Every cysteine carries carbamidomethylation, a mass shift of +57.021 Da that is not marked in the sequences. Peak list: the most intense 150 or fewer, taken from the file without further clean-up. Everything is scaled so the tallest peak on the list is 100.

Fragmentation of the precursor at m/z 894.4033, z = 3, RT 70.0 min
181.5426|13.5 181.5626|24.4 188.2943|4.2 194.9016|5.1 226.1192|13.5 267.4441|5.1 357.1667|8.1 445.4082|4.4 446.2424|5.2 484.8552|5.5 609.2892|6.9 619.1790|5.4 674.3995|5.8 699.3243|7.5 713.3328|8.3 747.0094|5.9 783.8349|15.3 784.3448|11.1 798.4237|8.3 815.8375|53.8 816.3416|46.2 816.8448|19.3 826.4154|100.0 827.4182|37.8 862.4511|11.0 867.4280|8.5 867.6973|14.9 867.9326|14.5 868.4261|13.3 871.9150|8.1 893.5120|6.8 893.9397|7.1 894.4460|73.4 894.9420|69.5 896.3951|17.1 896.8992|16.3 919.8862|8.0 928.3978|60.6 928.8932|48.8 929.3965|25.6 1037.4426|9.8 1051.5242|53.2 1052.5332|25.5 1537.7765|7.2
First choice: RQENQGLPGAPGNSEQDFM[Oxidation]SDLM[Oxidation]K (0.60) or none of these (0.40)
Annotated peaks: 609.2892 = y5 | 815.8375 = y14++ | 928.3978 = y17++ | 713.3328 = b6 | 357.1667 = b6++ | 826.4154 = b7 | 1051.5242 = b10 | 783.8349 = y14-CH4SO++ | 896.3951 = y17-CH4SO++ | 919.8862 = y17-NH3++ | 798.4237 = a7 | 226.1192 = internal PGA | 816.3416 = y14++ isotope | 816.8448 = y14++ 2nd isotope | 827.4182 = b7 isotope | 896.8992 = y17-CH4SO++ isotope | 928.8932 = y17++ isotope | 929.3965 = y17++ 2nd isotope | 1052.5332 = b10 isotope

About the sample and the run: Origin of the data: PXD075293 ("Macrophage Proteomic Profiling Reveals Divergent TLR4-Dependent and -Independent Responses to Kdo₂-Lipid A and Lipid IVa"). Sampled organism(s): Mus musculus. Recorded for this sample: strain: immortalized bone-marrow-derived macrophages (iBMDM); material: cells; genotype: wild type; treatment: Pam3CSK4 priming then transfected Kdo2-lipid A (double stimulation); time: 6 h priming then 24 h transfection. Peptides were produced with trypsin as the protease. Acquisition details: instrument LTQ Orbitrap Elite, fragmentation HCD.